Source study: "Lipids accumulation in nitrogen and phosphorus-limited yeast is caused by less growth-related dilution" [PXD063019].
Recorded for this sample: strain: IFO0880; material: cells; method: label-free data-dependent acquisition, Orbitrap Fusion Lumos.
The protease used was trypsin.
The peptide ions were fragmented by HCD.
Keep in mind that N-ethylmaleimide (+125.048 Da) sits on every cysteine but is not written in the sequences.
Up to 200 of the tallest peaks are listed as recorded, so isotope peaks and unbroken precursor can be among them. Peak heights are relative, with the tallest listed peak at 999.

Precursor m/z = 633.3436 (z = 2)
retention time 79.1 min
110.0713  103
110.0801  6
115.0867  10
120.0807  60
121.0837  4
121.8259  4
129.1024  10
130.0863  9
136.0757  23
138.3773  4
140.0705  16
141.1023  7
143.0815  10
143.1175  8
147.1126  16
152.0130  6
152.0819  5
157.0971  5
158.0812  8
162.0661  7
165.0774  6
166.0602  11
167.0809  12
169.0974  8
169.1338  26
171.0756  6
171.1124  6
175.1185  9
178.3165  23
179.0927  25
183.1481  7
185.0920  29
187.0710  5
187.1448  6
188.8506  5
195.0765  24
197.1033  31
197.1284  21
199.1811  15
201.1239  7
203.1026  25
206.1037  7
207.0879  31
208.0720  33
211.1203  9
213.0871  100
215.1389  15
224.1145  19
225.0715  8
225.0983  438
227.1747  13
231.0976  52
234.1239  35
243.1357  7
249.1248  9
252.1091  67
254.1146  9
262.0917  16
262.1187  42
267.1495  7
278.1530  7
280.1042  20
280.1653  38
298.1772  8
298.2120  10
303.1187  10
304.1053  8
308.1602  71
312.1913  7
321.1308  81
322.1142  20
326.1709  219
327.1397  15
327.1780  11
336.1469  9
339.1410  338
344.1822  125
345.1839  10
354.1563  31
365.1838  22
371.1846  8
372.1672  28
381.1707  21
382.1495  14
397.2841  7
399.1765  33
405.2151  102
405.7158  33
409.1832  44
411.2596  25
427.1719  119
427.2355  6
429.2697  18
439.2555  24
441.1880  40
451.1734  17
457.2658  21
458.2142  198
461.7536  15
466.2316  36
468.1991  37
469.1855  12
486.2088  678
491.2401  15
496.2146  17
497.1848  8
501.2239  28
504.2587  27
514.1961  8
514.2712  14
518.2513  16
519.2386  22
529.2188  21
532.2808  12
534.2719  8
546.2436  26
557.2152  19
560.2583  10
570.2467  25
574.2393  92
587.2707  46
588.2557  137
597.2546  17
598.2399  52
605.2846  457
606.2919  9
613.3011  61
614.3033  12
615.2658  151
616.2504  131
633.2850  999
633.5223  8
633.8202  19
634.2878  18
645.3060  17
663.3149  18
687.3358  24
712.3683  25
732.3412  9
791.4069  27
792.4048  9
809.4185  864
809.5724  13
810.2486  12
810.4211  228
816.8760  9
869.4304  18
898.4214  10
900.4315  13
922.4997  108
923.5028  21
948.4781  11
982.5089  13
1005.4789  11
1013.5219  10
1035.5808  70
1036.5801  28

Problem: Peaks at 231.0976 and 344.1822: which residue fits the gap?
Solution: Gap 113.0846: leucine or isoleucine (L/I), residue mass 113.0841.

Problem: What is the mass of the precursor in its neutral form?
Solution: M = (m/z − 1.00728) × 2 = 1264.673 Da.

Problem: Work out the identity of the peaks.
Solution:
y1 +K: 147.1126
y2 +M: 278.1530
y3 +S: 365.1838
y4 +T: 466.2316
y5 +F: 613.3011
y6 +V: 712.3683
y7 +P: 809.4185
y7 2+: 405.2151
y8 +L: 922.4997
y8 2+: 461.7536
y9 +L: 1035.5808
b2 +ET: 231.0976
b3 +L: 344.1822
b4 +L: 457.2658
y1-H2O: 129.1024
y1-NH3: 130.0863
y7-H2O: 791.4069
b2-H2O: 213.0871
b3-H2O: 326.1709
b4-H2O: 439.2555
a2: 203.1026
a4: 429.2697
int. PVFTSM: 663.3149
imm. F: 120.0807
imm. F 13C: 121.0837
b3 13C: 345.1839
y7 2+ 13C: 405.7158
y5 13C: 614.3033
y7-H2O 13C: 792.4048
y7 13C: 810.4211
y8 13C: 923.5028
y9 13C: 1036.5801

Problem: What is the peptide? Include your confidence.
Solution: ETLLPVFTSMK, firm, 99%

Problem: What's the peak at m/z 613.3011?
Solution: Peak m/z 613.3011 -> y5: the last 5 residues (FTSMK), charge 1+.

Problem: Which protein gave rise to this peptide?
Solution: ATP citrate synthase (Rt10032_c10g4086, A0A511KI61, Rhodotorula toruloides), residues 612 to 622 (other genes whose proteins hold it: 3).

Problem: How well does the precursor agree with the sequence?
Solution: The computed m/z is 633.3441; the error is therefore -0.8 ppm.